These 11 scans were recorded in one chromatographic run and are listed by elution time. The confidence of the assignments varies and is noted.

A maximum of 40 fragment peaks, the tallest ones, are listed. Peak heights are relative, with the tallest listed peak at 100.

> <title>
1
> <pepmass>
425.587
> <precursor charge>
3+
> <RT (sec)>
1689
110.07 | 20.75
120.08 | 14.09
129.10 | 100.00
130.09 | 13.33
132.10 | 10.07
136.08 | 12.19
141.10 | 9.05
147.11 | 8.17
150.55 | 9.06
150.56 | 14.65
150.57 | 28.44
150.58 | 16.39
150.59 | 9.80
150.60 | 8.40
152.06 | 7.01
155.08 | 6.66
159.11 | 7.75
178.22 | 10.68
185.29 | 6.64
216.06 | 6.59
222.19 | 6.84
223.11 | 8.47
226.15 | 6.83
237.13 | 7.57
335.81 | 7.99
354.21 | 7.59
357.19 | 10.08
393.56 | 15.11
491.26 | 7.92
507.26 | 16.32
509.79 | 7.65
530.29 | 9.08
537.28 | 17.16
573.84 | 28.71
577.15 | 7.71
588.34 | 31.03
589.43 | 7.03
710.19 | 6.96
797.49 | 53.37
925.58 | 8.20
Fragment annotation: none made
First choice: no reliable match
Observed mass: 1273.739 Da

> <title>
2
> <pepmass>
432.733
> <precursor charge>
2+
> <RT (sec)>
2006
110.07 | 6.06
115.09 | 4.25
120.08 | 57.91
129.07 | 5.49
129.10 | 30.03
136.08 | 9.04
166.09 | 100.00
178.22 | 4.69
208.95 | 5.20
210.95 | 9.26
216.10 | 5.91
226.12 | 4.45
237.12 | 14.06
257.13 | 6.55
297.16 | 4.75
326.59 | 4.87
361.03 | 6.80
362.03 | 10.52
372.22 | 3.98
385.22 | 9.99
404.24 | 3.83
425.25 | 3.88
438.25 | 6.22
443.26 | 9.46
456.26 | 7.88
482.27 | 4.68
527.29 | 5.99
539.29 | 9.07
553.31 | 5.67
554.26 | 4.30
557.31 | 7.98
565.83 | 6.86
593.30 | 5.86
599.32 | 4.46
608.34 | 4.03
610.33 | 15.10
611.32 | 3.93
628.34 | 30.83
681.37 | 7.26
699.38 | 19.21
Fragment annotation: 166.09 y1 +F; 237.12 y2 +A; 608.34 y6; 129.07 b2 +AG; 257.13 b3 +Q; 385.22 b4 +K; 456.26 b5 +A; 557.31 b6 +T; 628.34 b7 +A; 699.38 b8 +A; 438.25 b5-18; 539.29 b6-18; 610.33 b7-18; 681.37 b8-18; 372.22 KATA internal; 120.08 immonium F
First choice: AGQKATAAF (very strong)
Source protein: Tumor protein D53 (TPD52L1, Q16890)
Protein's organism: Homo sapiens
Observed mass: 863.451 Da
Stretches of unproven order: A1-G2

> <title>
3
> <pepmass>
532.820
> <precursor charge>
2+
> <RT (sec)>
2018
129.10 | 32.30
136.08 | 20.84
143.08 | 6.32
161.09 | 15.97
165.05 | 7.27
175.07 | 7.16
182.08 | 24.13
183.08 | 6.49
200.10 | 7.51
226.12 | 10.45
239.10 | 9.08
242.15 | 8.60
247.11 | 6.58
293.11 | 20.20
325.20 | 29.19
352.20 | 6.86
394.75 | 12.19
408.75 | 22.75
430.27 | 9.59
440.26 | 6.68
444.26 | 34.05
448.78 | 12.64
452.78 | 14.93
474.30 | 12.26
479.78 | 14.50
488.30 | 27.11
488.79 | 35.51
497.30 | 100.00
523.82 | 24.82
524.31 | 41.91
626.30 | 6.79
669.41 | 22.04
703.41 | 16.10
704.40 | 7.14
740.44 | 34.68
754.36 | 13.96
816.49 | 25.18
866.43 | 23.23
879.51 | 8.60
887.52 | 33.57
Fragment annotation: 161.09 y2 +AA; 669.41 y7; 740.44 y8 +A; 448.78 y9(2+) +R; 497.30 y10(2+) +P; 325.20 b3 +APR; 452.78 b9(2+); 488.30 b10(2+) +A; 143.08 y2-18; 879.51 y9-17; 440.26 y9-17(2+); 488.79 y10-17(2+); 352.20 b7-17(2+); 816.49 b8-17; 408.75 b8-17(2+); 887.52 b9-17; 444.26 b9-17(2+); 479.78 b10-17(2+); 523.82 p-18(2+); 524.31 p-17(2+)
First choice: APRAPRALAAA (very strong)
Source protein: Tricarboxylate transport protein, mitochondrial (SLC25A1, P53007)
Protein's organism: Homo sapiens
Observed mass: 1063.625 Da
Stretches of unproven order: P5-A9

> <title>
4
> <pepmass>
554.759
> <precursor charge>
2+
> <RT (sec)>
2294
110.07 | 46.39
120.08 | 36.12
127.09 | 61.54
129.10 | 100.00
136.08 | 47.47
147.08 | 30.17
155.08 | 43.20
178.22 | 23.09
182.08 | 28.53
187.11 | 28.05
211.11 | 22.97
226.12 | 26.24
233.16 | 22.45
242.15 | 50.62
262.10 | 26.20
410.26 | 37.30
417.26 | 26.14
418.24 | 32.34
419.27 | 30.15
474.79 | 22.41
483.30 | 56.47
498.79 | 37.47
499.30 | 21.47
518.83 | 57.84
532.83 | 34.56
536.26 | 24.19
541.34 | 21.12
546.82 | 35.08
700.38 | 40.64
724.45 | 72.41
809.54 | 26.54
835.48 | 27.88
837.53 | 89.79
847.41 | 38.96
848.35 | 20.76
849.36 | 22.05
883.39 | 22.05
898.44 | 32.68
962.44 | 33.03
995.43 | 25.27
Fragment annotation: 147.08 y1 +Q; 262.10 y2 +D; 848.35 y7; 995.43 y8 +F; 417.26 b3 +IFR; 700.38 b6 +APD; 847.41 b7 +M[+15.9949]; 962.44 b8 +D; 898.44 b8-64; 233.16 a2; 120.08 immonium F; 849.36 y7+i
First choice: IFRAPDM[+15.9949]DQ (strong)
Source protein: Mitochondrial amidoxime reducing component 2 (MTARC2, Q969Z3)
Protein's organism: Homo sapiens
Observed mass: 1107.503 Da
Stretches of unproven order: A4-D6

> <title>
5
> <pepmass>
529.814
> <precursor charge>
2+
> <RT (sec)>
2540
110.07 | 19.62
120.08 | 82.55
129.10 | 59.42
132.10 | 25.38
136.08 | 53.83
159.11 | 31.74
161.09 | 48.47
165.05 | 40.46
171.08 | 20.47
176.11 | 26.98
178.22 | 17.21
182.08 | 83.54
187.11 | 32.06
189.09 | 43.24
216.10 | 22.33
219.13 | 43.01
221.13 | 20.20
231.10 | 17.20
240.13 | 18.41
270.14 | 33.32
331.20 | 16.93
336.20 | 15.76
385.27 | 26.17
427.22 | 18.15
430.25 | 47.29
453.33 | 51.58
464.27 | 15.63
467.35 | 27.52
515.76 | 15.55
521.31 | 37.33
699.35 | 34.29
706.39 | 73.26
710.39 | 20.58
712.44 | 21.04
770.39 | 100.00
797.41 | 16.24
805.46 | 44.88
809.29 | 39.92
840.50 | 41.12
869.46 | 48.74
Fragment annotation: 132.10 y1 +L; 219.13 y2 +S; 712.44 b6; 840.50 b7 +Q; 464.27 b8(2+) +S; 240.13 b2-17; 521.31 p-17(2+)
First choice: KQKVDLQSL (moderate)
Observed mass: 1057.613 Da

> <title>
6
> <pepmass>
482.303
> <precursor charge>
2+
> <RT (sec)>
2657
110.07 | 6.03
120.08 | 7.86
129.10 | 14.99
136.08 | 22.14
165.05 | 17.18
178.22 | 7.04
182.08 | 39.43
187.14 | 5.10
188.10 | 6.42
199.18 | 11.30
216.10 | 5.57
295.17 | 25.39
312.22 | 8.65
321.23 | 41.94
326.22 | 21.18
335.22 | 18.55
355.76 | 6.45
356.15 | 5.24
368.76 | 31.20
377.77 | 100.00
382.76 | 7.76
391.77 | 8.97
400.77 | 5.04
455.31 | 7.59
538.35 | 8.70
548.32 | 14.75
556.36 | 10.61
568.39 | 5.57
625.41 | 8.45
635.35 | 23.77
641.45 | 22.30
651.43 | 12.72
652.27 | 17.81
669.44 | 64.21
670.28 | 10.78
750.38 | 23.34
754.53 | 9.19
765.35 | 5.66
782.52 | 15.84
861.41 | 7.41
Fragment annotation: 182.08 y1 +Y; 295.17 y2 +L; 455.31 b4; 556.36 b5 +T; 669.44 b6 +I; 335.22 b6(2+); 782.52 b7 +L; 391.77 b7(2+); 538.35 b5-18; 651.43 b6-18; 326.22 b6-18(2+); 382.76 b7-18(2+); 641.45 a6; 754.53 a7; 136.08 immonium Y
First choice: RVKATILY (moderate)
Observed mass: 962.591 Da

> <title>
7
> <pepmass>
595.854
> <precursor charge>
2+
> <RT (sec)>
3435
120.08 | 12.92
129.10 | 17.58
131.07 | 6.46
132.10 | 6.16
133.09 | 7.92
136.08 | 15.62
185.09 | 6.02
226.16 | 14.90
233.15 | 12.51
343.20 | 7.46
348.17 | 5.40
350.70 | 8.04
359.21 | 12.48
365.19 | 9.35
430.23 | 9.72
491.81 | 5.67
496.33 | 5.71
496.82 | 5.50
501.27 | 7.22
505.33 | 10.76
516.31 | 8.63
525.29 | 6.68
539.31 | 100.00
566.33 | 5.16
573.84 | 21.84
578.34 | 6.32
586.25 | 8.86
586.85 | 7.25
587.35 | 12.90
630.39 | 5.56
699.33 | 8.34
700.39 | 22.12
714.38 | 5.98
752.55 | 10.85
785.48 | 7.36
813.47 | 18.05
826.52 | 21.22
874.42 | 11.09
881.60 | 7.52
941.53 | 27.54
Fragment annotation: 132.10 y1 +L; 233.15 y2 +T; 630.39 y5 +RIQ; 826.52 y7 +PV; 491.81 y8(2+) +R; 365.19 b3 +[-17.0265]-QPR; 359.21 b6(2+) +PVR; 343.20 y3-18; 348.17 b3-17; 700.39 b6-17; 350.70 b6-17(2+); 813.47 b7-17; 941.53 b8-17; 586.85 p-18(2+)
First choice: [-17.0265]-QPRPVRIQTL (very strong)
Source protein: Zinc finger and BTB domain-containing protein 20 (ZBTB20, Q9HC78)
Protein's organism: Homo sapiens
Observed mass: 1189.693 Da
Stretches of unproven order: Q1-P2, P4-V5, I7-Q8

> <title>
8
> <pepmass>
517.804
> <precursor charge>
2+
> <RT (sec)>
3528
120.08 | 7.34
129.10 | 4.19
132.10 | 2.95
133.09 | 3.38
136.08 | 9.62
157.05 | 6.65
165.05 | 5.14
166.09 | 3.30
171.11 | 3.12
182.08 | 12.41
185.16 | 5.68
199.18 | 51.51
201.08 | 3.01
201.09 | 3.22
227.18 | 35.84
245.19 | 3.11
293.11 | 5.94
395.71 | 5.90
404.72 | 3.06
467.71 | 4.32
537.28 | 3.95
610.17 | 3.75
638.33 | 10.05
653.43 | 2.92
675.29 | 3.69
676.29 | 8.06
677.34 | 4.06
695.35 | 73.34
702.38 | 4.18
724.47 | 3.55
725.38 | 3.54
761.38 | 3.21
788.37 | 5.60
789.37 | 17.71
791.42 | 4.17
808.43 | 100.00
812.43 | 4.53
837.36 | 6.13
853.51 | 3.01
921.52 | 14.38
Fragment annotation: 166.09 y1 +F; 537.28 y4 +TRN; 638.33 y5 +T; 695.35 y6 +G; 808.43 y7 +I; 404.72 y7(2+); 921.52 y8 +L; 227.18 b2 +IL; 395.71 y7-18(2+); 199.18 a2; 171.11 IG internal; 120.08 immonium F
First choice: ILIGTTRNF (very strong)
Source protein: Echinoderm microtubule-associated protein-like 1 (EML1, O00423)
Protein's organism: Homo sapiens
Observed mass: 1033.593 Da
Stretches of unproven order: T6-N8

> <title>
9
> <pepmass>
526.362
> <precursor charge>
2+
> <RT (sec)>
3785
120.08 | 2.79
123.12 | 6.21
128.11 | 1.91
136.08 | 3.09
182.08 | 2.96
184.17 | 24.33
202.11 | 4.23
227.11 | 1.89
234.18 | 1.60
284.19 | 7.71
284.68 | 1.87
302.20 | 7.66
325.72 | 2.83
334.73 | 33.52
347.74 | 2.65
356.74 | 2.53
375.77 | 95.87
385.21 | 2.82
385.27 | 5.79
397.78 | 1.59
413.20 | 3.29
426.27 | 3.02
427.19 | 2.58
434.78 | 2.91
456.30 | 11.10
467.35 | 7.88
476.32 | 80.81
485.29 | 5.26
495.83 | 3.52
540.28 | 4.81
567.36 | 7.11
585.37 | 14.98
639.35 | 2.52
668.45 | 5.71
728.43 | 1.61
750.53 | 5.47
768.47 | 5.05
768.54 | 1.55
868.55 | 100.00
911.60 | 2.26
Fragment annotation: none made
First choice: unidentified
Observed mass: 1050.709 Da

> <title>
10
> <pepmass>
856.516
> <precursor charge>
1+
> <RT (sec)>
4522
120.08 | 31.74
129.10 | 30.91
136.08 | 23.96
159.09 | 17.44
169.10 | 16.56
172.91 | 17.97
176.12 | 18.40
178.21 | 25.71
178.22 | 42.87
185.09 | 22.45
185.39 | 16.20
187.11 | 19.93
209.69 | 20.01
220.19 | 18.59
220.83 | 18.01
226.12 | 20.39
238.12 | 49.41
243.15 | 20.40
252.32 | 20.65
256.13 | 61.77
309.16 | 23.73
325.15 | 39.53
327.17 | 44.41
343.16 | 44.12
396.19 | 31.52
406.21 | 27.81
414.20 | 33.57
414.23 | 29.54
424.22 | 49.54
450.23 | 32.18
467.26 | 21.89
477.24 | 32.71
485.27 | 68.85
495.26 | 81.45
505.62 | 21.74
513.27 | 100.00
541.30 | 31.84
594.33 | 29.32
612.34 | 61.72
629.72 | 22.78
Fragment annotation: 169.10 b2 +AP; 256.13 b3 +S; 327.17 b4 +A; 414.20 b5 +S; 513.27 b6 +V; 612.34 b7 +V; 309.16 b4-18; 396.19 b5-18; 495.26 b6-18; 594.33 b7-18; 485.27 a6; 343.16 PSAS internal; 541.30 PSASVV internal
First choice: APSASVVLL (strong)
Source protein: UBX domain-containing protein 4 (UBXN4, Q92575)
Protein's organism: Homo sapiens
Observed mass: 855.509 Da
Stretches of unproven order: A1-P2

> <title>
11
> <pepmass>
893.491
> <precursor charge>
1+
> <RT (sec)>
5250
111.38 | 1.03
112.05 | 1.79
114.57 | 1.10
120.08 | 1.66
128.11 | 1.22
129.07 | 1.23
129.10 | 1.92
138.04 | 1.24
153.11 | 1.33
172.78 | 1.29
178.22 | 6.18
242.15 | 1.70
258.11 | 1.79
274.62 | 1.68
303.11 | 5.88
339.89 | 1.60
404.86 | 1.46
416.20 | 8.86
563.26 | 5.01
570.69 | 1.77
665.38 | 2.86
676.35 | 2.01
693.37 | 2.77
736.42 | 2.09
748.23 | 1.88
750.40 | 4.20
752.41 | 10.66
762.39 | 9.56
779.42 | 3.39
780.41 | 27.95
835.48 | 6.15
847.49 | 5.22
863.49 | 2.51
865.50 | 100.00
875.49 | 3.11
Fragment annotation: 780.41 y7; 242.15 b2 +LQ; 416.20 b4 +AC; 563.26 b5 +F; 676.35 b6 +L; 129.10 y1-18; 875.49 p-18; 303.11 QAC internal; 120.08 immonium F
First choice: LQACFLAK (strong)
Source protein: Kynurenine 3-monooxygenase (KMO, O15229)
Protein's organism: Homo sapiens
Observed mass: 892.484 Da
Stretches of unproven order: A3-C4, A7-K8

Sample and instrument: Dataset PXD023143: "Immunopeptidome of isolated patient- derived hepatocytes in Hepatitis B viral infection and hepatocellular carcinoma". This sample is of Homo sapiens origin. Conditions of this sample: extract: HLA-I bound peptides (immunoprecipitation). Protease treatment was omitted before the peptides were measured. Precursors were fragmented using HCD; instrument: Orbitrap Fusion Lumos.